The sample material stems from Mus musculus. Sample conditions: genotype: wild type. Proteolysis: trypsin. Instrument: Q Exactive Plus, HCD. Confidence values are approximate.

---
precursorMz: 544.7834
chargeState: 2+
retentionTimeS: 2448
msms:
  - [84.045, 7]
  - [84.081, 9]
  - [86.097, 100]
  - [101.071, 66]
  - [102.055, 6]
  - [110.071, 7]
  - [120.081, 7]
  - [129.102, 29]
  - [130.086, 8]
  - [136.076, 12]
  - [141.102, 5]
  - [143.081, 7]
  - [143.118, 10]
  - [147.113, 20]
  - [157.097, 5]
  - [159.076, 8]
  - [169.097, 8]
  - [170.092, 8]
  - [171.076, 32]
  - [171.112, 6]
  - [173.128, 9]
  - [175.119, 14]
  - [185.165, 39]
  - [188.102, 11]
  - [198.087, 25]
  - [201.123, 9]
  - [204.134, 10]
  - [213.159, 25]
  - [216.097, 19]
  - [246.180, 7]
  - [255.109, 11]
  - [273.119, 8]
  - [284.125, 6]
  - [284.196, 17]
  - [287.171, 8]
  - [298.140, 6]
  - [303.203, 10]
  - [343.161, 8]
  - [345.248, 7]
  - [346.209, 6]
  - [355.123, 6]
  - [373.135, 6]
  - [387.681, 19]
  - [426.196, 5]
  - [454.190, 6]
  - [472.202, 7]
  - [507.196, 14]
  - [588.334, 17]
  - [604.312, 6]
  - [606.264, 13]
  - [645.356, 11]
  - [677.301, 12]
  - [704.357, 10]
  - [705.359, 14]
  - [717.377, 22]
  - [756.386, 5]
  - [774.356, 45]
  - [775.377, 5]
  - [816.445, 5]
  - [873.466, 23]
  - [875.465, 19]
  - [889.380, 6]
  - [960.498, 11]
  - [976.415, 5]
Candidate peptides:
1) (cam)-ASGVEGADVVK | 80%
Explained peaks: Imm-E-H2O = 84.045; Imm-K-NH3 = 84.081; a1 = 101.071; Imm-E = 102.055; y1-H2O = 129.102; y1-NH3 = 130.086; y1 = 147.113; a2 = 188.102; b2-H2O = 198.087; b2 = 216.097; y2 = 246.180; b3-H2O = 255.109; b3 = 273.119; int(GVEG) = 343.161; y3 = 345.248; int(EGAD) = 373.135; y6 = 588.334; y7 = 717.377; y8 = 816.445; y9 = 873.466; y10 = 960.498